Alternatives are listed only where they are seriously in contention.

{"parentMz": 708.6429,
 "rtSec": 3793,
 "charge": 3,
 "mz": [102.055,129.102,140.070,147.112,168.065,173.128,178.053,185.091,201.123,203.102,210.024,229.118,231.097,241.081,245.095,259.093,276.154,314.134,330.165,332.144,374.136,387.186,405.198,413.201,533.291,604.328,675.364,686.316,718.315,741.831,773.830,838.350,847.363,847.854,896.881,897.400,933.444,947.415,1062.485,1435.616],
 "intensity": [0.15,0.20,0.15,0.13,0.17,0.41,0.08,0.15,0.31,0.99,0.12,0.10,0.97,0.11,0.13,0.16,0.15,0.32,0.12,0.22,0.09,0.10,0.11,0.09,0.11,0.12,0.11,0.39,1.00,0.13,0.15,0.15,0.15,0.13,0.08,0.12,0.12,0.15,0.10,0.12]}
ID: TETVEEPM[+15.9949]EEEEAAKEEK 99%
Molecular formula: C86H138N20O40S; Share of listed intensity explained: 88%; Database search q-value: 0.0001; Source protein: Endoplasmin (HSP90B1, P14625); Position in protein: 286-303; Taxon: Homo sapiens; Order taken from the database: T1-E2, P7-E9
Identified fragments:
m/z 102.055: Imm-E
m/z 129.102: y1-H2O
m/z 147.112: y1
m/z 173.128: int TV-CO
m/z 201.123: int TV
m/z 203.102: y3²⁺
m/z 229.118: int VE
m/z 231.097: b2
m/z 241.081: int EE-H2O
m/z 245.095: int PM[+15.9949]
m/z 259.093: int EE
m/z 276.154: y2
m/z 314.134: b3-H2O
m/z 330.165: int ETV
m/z 332.144: b3
m/z 374.136: int EPM[+15.9949]
m/z 387.186: y3-H2O
m/z 405.198: y3
m/z 413.201: b4-H2O
m/z 533.291: y4
m/z 604.328: y5
m/z 675.364: y6
m/z 686.316: y12-CH4SO²⁺
m/z 718.315: y12²⁺
m/z 773.830: y13-H2O²⁺
m/z 838.350: y14-H2O²⁺
m/z 847.363: y14²⁺
m/z 896.881: y15²⁺
m/z 933.444: y8
m/z 947.415: y16²⁺
m/z 1062.485: y9
m/z 1435.616: y12

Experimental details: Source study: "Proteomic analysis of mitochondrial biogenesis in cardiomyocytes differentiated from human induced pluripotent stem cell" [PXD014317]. Species listed for the study: Homo sapiens and Mus musculus. The sample: material: iPSC-derived cardiomyocytes; time: day 13 of differentiation; extract: mitochondria-enriched protein extract. The proteins were cleaved with trypsin. The instrument used was Q Exactive.